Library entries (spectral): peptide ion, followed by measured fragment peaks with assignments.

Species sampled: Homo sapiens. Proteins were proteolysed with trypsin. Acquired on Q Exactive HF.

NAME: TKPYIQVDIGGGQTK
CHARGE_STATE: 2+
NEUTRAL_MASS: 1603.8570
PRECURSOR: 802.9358
peak_mz,intensity,annotation
122.081,100,
129.102,152,y1-H2O
149.081,16,
212.139,29,b2-H2O
230.150,83,b2
233.128,76,int. PY-CO
248.160,22,y2
261.123,155,int. PY
374.207,71,int. PYI
502.266,37,int. PYIQ
530.296,11,
547.284,84,y6
568.312,10,
572.489,12,
588.411,10,
601.334,28,int. PYIQV
660.368,120,y7
689.321,77,
716.359,24,int. PYIQVD
731.410,12,b6
746.289,16,
752.412,19,y14++
755.374,15,
775.394,147,y8
794.426,13,prec-NH3++
829.366,10,
841.456,12,
874.462,126,y9
984.513,15,y10-H2O
985.494,55,y10-NH3
1002.519,162,y10
1061.562,20,
1115.604,207,b10
1278.673,49,y12
1281.021,12,
1375.718,1000,y13
1447.740,40,
1604.879,195,
1634.810,14,
1648.650,12,
$$$$
Match probability: 99%

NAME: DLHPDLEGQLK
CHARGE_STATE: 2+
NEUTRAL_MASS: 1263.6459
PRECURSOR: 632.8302
peak_mz,intensity,annotation
122.081,437,
129.054,21,
129.102,38,y1-H2O
130.086,24,y1-NH3
131.070,65,
133.085,47,
147.112,46,y1
148.237,21,
149.080,27,
150.793,19,
163.937,20,
171.236,21,
201.123,40,a2
204.048,58,
276.433,46,
280.148,28,
300.762,27,
312.752,27,
317.078,295,
319.074,90,
348.166,109,b3-H2O
366.176,421,b3
385.228,29,
398.882,27,
401.823,27,
405.144,29,
438.055,30,
481.196,34,
499.293,30,
509.769,47,y9-H2O++
550.618,30,
598.304,515,
687.403,65,y6
899.480,1000,y8
1005.467,63,b9
1015.709,34,
1036.537,267,y9
1112.271,52,
1264.642,638,prec
2056.852,71,
$$$$
Match probability: 99%

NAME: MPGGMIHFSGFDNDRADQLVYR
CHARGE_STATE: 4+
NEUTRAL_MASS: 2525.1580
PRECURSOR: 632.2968
peak_mz,intensity,annotation
120.080,61,F immonium
129.102,49,
130.086,31,
136.075,132,Y immonium
139.021,66,
147.112,34,
175.118,31,y1
207.112,99,
212.102,28,int. PGG
343.142,39,b4
350.050,35,
387.083,1000,
389.078,83,
456.226,26,int. PGGMI
472.286,161,
587.311,30,
593.285,50,int. PGGMIH
678.391,60,y5
686.381,51,
747.339,33,
767.352,60,
785.450,34,
856.485,64,
1020.468,27,
1020.557,44,y8
1249.625,67,y10
1346.603,48,
1445.705,28,
1515.670,54,
1521.668,56,
1568.740,67,y13
1574.747,36,
1655.771,245,y14
1661.778,218,
1721.777,42,
1749.770,38,
1802.836,269,y15
1939.896,259,y16
2298.066,47,y20
2395.113,112,y21
$$$$
Match probability: 99%